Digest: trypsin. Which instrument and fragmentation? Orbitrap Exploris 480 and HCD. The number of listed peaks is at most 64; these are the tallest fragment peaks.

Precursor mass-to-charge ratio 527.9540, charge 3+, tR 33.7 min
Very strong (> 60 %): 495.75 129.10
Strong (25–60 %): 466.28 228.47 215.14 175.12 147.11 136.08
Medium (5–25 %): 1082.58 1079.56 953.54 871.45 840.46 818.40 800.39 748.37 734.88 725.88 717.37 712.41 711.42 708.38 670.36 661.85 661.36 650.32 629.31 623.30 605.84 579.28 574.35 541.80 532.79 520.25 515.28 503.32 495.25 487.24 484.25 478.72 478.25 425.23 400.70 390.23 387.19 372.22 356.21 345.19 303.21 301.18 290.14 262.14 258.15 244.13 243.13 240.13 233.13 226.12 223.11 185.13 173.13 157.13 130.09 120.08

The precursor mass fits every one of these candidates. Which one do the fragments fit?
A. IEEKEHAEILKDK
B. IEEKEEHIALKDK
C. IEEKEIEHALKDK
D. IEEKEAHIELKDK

It is C, IEEKEIEHALKDK. Tally of matched b and y ions: 13 for A, 14 for B, 18 for C and 13 for D.

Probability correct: 99%
Explained peaks: y1 (147.11) | y2 (262.14) | y3 (390.23) | y4 (503.32) | y5 (574.35) | y6 (711.42) | y6^2 (356.21) | y7 (840.46) | y8 (953.54) | y9 (1082.58) | y9^2 (541.80) | y10^2 (605.84) | y11^2 (670.36) | y12^2 (734.88) | b2 (243.13) | b5 (629.31) | b7 (871.45) | b9 (1079.56) | y1-18 (129.10) | y1-17 (130.09) | y2-18 (244.13) | y3-18 (372.22) | y9-18^2 (532.79) | y11-18^2 (661.36) | y11-17^2 (661.85) | y12-18^2 (725.88) | b8-18^2 (495.75) | a2 (215.14) | internal AL-28 (157.13) | internal AL (185.13) | internal EK-18 (240.13) | internal EK (258.15)